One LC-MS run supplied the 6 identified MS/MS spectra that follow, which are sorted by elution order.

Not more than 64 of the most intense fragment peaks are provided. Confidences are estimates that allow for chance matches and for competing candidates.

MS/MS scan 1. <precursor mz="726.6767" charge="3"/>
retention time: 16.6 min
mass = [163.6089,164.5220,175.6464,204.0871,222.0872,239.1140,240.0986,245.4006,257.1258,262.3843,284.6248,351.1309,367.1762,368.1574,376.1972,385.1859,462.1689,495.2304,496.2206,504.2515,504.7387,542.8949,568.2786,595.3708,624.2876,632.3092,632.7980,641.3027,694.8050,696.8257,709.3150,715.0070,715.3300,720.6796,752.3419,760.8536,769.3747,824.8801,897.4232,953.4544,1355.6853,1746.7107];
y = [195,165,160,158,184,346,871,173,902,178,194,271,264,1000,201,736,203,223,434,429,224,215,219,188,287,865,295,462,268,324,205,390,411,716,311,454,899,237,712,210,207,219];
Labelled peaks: y3 376.1972 | y4 504.2515 | y5 632.3092 | y6 769.3747 | b2 257.1258 | b3 385.1859 | b5 641.3027 | b7 897.4232 | y8-17(2+) 504.7387 | y9-18(2+) 568.2786 | y10-17(2+) 632.7980 | y11-17(2+) 696.8257 | y12-17(2+) 760.8536 | y13-17(2+) 824.8801 | b2-18 239.1140 | b2-17 240.0986 | b3-18 367.1762 | b3-17 368.1574 | b4-18 495.2304 | b4-17 496.2206 | b6-17 752.3419 | precursor-18(3+) 720.6796
Best match: QQQQQQQQQQQHQQSNR, 0.99
Chemical formula: C84H136N36O33
Matched intensity: 71%
From protein: GRB10-interacting GYF protein 2 (Gigyf2, Q6Y7W8)
Taxon: Mus musculus
Measured neutral mass: 2177.008 Da

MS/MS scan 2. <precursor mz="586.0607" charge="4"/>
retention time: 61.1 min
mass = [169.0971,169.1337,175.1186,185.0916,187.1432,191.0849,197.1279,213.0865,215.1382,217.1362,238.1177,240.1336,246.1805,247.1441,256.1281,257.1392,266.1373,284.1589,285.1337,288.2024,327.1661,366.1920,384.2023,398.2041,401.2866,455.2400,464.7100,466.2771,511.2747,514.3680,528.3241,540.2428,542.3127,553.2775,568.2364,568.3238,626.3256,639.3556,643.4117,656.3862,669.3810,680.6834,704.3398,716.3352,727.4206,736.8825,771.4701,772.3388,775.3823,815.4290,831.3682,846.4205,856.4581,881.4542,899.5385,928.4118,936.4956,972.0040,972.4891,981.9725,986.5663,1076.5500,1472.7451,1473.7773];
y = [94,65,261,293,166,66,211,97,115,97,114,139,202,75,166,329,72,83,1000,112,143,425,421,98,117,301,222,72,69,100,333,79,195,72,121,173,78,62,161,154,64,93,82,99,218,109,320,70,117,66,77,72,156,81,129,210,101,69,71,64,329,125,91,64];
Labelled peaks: y5 528.3241 | y6 656.3862 | y7 727.4206 | y8 856.4581 | y10 1076.5500 | y14 1472.7451 | y14(2+) 736.8825 | y18(2+) 936.4956 | y19(2+) 972.0040 | y20(3+) 680.6834 | b2 215.1382 | y6-17 639.3556 | b2-18 197.1279 | b3-18 284.1589 | a2 187.1432 | int. SPA-18 238.1177 | int. PAA 240.1336 | int. SPA 256.1281 | int. SPAA 327.1661
Best match: LTSPAAAEKPDLAGYEAQGARPK, 0.90
Chemical formula: C102H165N29O34
Matched intensity: 26%
From protein: G-protein-signaling modulator 1 (Gpsm1, Q6IR34)
Taxon: Mus musculus
Measured neutral mass: 2340.214 Da

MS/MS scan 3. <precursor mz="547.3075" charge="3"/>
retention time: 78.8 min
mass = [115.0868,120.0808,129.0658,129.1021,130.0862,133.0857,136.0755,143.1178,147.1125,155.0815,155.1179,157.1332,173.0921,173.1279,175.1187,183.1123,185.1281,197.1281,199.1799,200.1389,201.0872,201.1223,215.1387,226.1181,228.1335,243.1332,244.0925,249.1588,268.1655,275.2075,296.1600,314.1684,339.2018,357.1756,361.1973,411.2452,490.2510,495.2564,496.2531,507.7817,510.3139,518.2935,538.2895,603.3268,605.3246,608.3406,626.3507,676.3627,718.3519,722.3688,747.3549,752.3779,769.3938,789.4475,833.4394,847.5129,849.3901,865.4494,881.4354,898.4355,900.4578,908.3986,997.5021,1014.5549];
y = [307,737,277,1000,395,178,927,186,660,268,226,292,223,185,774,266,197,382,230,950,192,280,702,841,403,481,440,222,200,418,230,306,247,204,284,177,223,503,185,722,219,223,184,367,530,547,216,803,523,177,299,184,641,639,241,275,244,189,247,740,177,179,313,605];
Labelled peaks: y1 147.1125 | y2 275.2075 | y5 518.2935 | y6 605.3246 | y7 676.3627 | y8 789.4475 | y10 1014.5549 | y10(2+) 507.7817 | b6 626.3507 | y1-18 129.1021 | y1-17 130.0862 | b3-17 296.1600 | b5-18 495.2564 | b6-18 608.3406 | int. ALE 314.1684 | int. LPQ 339.2018
Best match: QALEALPQLASGADKK, 0.90
Chemical formula: C71H122N20O24
Matched intensity: 33%
From protein: Exocyst complex component 2 (Exoc2, Q9D4H1)
Taxon: Mus musculus
Measured neutral mass: 1638.901 Da
Another precursor seems to contribute: AGDMDLEWR (2+), giving b2 129.0658 | y1 175.1187 | b3 244.0925 | y2 361.1973 | y4 603.3268 | y5 718.3519 | y6 849.3901

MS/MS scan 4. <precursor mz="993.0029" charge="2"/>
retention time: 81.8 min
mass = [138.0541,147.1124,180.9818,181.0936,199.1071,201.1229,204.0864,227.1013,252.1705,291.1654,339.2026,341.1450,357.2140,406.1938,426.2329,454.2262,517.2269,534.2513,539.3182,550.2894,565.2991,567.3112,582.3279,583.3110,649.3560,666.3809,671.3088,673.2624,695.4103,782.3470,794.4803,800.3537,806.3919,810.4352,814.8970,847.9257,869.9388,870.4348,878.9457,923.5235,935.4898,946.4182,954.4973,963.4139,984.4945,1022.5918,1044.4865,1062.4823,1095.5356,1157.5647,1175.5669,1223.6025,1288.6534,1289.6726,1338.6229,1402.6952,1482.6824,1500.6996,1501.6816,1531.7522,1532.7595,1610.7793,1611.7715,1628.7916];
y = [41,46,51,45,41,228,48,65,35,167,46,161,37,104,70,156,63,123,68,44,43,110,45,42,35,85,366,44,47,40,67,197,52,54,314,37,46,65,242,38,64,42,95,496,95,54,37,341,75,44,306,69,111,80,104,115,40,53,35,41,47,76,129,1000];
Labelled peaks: y1 147.1124 | y3 291.1654 | y4 406.1938 | y5 534.2513 | y6 671.3088 | y7 800.3537 | y8 963.4139 | y9 1062.4823 | y10 1175.5669 | y11 1288.6534 | y12 1402.6952 | y13 1531.7522 | y14 1628.7916 | y14(2+) 814.8970 | y15(2+) 878.9457 | y16(2+) 935.4898 | b3 357.2140 | b5 583.3110 | b7 810.4352 | b8 923.5235 | b9 1022.5918 | b14(2+) 847.9257 | y5-17 517.2269 | y7-18 782.3470 | y9-18 1044.4865 | y10-18 1157.5647 | y14-18 1610.7793 | y14-17 1611.7715 | y14-17(2+) 806.3919 | y15-18(2+) 869.9388 | y15-17(2+) 870.4348 | b3-18 339.2026 | b5-18 565.2991 | a2 201.1229 | precursor-17(2+) 984.4945 | int. PE-28 199.1071 | int. PE 227.1013 | int. PEN 341.1450 | int. PENL 454.2262 | int. PENLL 567.3112 | int. PENLLV 666.3809 | y13+i 1532.7595
Best match: DIKPENLLVYEHQDGSK, 0.99
Chemical formula: C87H137N23O30
Matched intensity: 83%
From protein: Serine/threonine-protein kinase DCLK1 (Dclk1, Q9JLM8)
Taxon: Mus musculus
Measured neutral mass: 1983.991 Da

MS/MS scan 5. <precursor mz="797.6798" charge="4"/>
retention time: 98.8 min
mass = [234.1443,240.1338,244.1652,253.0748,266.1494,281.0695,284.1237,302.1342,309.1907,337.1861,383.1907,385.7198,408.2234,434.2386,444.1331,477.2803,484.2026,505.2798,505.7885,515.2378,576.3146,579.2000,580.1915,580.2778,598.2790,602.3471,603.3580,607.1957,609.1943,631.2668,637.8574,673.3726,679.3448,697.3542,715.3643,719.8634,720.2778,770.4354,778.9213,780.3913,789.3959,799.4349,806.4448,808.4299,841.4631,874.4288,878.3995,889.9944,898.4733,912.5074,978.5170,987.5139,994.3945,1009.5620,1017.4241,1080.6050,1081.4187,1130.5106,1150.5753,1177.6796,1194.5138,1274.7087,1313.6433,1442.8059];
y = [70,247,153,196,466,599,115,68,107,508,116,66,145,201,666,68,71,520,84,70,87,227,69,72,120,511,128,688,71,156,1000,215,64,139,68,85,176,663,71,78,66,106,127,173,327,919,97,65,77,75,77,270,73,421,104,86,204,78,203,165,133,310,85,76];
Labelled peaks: y2 234.1443 | y6 602.3471 | y8 770.4354 | y8(2+) 385.7198 | y9 841.4631 | y10 912.5074 | y11 1009.5620 | y11(2+) 505.2798 | y12 1080.6050 | y13 1177.6796 | y14 1274.7087 | y14(2+) 637.8574 | y15(2+) 673.3726 | y16 1442.8059 | y20(2+) 889.9944 | b6 515.2378 | b8 715.3643 | b7-18 598.2790 | b8-18 697.3542 | int. PAA 240.1338 | int. PPA 266.1494 | int. PPAA 337.1861 | int. PAAPA 408.2234 | int. PPAAP 434.2386
Best match: EAASGVTVTVTGPPAAPAPAPAPPAPAAPAPGTLSK, 0.90
Chemical formula: C143H231N37O45
Matched intensity: 48%
From protein: Voltage-dependent calcium channel gamma-8 subunit (Cacng8, Q8VHW2)
Taxon: Mus musculus
Measured neutral mass: 3186.690 Da

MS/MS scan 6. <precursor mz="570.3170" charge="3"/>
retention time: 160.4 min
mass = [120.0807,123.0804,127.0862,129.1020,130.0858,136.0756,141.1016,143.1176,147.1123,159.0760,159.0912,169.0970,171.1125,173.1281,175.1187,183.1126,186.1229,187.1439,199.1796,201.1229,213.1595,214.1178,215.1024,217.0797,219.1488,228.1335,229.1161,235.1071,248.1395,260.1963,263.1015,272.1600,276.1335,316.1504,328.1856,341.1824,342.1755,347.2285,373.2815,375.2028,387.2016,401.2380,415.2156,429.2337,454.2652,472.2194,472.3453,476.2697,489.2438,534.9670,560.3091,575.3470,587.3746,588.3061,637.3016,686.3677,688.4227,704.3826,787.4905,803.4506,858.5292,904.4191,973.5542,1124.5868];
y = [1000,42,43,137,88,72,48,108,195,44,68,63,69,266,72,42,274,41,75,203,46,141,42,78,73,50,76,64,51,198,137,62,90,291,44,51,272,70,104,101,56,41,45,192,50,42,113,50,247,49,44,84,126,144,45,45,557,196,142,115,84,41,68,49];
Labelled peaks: y1 147.1123 | y2 260.1963 | y3 347.2285 | y4 476.2697 | y6 704.3826 | y7 803.4506 | y10 1124.5868 | b2 201.1229 | y1-18 129.1020 | y1-17 130.0858 | y6-18 686.3677 | b2-18 183.1126 | b4-18 341.1824 | b5-18 454.2652 | a2 173.1281 | int. LTG 272.1600 | int. VES 316.1504 | int. VEV 328.1856 | int. LLSS 401.2380 | int. VESI 429.2337 | immonium F 120.0807
Best match: SLTGLLSSFVEVESIK, 0.99
Chemical formula: C77H129N17O26
Matched intensity: 44%
From protein: E3 ubiquitin-protein ligase UBR4 (Ubr4, A2AN08)
Taxon: Mus musculus
Measured neutral mass: 1707.929 Da

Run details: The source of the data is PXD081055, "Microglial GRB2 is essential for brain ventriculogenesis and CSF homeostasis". The sample analysed here came from Mus musculus. The sample: material: whole brain; genotype: microglia-specific Grb2 knockout (Cx3cr1-Cre Grb2 fl/fl); health: hydrocephalus. For digestion, trypsin was used. Spectra were acquired by HCD fragmentation; the instrument was Q Exactive Plus.